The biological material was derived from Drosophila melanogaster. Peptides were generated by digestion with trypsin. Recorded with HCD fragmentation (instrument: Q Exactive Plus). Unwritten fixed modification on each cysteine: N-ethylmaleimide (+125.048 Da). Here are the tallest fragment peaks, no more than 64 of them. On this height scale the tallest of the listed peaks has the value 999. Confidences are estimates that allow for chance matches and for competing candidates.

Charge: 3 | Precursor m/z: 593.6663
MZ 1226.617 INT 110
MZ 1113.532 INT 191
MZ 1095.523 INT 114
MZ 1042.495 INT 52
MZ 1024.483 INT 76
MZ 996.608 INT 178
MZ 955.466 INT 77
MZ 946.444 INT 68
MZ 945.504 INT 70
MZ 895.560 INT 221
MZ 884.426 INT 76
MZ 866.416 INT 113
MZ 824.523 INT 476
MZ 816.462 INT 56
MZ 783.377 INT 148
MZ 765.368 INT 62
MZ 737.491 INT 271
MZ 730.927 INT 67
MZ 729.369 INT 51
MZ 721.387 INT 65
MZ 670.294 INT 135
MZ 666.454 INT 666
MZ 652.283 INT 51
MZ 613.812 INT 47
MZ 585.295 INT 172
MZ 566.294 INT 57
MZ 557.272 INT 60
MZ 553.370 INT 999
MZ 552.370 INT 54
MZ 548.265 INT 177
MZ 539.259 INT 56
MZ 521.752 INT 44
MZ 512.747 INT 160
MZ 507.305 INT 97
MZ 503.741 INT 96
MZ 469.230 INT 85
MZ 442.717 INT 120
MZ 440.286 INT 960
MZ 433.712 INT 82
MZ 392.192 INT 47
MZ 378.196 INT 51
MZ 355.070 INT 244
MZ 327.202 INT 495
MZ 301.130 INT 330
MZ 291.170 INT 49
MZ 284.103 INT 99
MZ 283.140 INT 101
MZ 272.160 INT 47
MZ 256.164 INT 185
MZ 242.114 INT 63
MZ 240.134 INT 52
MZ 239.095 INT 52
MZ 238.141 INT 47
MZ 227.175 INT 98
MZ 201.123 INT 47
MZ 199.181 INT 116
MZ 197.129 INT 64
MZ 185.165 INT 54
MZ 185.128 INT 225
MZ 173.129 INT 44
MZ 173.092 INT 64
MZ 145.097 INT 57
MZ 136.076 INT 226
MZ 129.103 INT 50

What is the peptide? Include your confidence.
YHPGQSLTASALLLAAR[+10.0083] 0.99

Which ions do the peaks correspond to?
185.128 (y1); 256.164 (y2); 327.202 (y3); 440.286 (y4); 553.370 (y5); 666.454 (y6); 737.491 (y7); 824.523 (y8); 895.560 (y9); 996.608 (y10); 301.130 (b2); 670.294 (b6); 783.377 (b7); 392.192 (b7^2+); 884.426 (b8); 442.717 (b8^2+); 955.466 (b9); 1042.495 (b10); 521.752 (b10^2+); 1113.532 (b11); 557.272 (b11^2+); 1226.617 (b12); 613.812 (b12^2+); 730.927 (y15-H2O^2+); 652.283 (b6-H2O); 765.368 (b7-H2O); 866.416 (b8-H2O); 433.712 (b8-H2O^2+); 469.230 (b9-H2O^2+); 1024.483 (b10-H2O); 512.747 (b10-H2O^2+); 1095.523 (b11-H2O); 548.265 (b11-H2O^2+); 145.097 (int TA-CO); 173.092 (int TA); 173.129 (int SL-CO); 199.181 (int LL-CO); 201.123 (int SL); 227.175 (int LL); 272.160 (int SAL); 283.140 (int PGQ); 136.076 (immonium Y)

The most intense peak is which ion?
m/z 553.370 is identified as y5, representing the last 5 residues (LLAAR), charge 1+.

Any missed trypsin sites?
No.

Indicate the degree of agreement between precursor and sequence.
The mass error is +3.2 ppm, as the calculated m/z is 593.6644.

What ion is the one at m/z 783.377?
m/z 783.377 is assigned as b7, that is, the first 7 residues (YHPGQSL), charge 1+.